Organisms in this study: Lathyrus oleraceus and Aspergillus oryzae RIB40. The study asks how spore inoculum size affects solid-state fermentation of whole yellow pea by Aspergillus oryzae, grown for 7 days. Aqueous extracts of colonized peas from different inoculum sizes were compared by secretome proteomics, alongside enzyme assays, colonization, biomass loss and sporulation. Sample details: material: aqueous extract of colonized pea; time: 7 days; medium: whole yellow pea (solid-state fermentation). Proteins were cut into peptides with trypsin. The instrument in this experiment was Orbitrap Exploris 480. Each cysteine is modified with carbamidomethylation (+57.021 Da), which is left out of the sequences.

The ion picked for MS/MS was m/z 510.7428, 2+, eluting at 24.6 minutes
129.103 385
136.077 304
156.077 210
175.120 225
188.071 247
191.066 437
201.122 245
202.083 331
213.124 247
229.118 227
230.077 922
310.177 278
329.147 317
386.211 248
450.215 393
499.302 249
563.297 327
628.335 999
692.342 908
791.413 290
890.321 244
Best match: NDVELAGM[Oxidation]R
P(correct): 99%
Calculated mass: 1019.4706 Da
Share of listed intensity explained: 52%
Bond coverage: 5 of 8
Protein: Probable Xaa-Pro aminopeptidase P (ampp, Q2U7S5)
Residues: 355-363
Residues the ladder does not order: N1-D2, A6-M8
Annotation: {"b2": 230.08, "y6": 692.34, "y4": 450.22, "a2": 202.08, "y5": 563.30, "b3": 329.15, "y7": 791.41, "y5-CH4SO": 499.30, "internal VE": 229.12, "y1": 175.12}